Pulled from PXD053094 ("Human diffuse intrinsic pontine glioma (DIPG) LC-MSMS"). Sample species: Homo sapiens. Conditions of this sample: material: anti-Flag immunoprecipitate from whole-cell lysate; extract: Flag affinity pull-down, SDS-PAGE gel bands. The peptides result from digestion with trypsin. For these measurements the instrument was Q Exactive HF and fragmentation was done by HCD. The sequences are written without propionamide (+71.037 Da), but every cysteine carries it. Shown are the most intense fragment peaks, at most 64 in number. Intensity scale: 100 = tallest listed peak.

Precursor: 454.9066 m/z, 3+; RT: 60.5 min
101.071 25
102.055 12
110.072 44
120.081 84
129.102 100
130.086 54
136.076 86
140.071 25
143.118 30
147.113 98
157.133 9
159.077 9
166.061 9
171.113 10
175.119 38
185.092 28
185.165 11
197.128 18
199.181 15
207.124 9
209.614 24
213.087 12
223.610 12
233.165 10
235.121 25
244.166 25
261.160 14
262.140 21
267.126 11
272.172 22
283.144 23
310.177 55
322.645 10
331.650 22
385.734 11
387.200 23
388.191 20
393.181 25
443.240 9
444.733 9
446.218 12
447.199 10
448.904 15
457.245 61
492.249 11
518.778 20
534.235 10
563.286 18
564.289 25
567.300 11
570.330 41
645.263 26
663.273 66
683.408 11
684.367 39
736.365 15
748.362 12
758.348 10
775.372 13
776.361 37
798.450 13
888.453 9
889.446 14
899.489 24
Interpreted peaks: a1 = 101.07; imm(E) = 102.06; imm(H) = 110.07; imm(F) = 120.08; y1-H2O = 129.10; y1-NH3 = 130.09; imm(Y) = 136.08; y1 = 147.11; PH-CO internal = 207.12; b2-NH3 = 213.09; b4-H2O++ = 223.61; IF-CO internal = 233.17; PH internal = 235.12; IF internal = 261.16; b5-H2O++ = 267.13; y2 = 310.18; b6-H2O++ = 331.65; b7-H2O++ = 388.19; b8-H2O++ = 444.73; b4-H2O = 446.22; b4-NH3 = 447.20; parent-H2O+++ = 448.90; y3 = 457.25; y8++ = 518.78; b5-NH3 = 534.24; y9++ = 567.30; y4 = 570.33; b6-NH3 = 663.27; y5 = 683.41; b7-H2O = 775.37; b7-NH3 = 776.36; b8-H2O = 888.45; b8-NH3 = 889.45; y7 = 899.49
Best candidate: QTPHSEIIFYK
Estimated confidence: 99%
Runners-up: -
Theoretical neutral mass: 1361.6980 Da
Mass error: +0.0 ppm
Explained intensity: 65%
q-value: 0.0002
From protein: Set1/Ash2 histone methyltransferase complex subunit ASH2 (ASH2L, Q9UBL3)
Species: Homo sapiens
Observed mass: 1361.698 Da
Residues whose order the peaks leave open: Q1-T2, S5-E6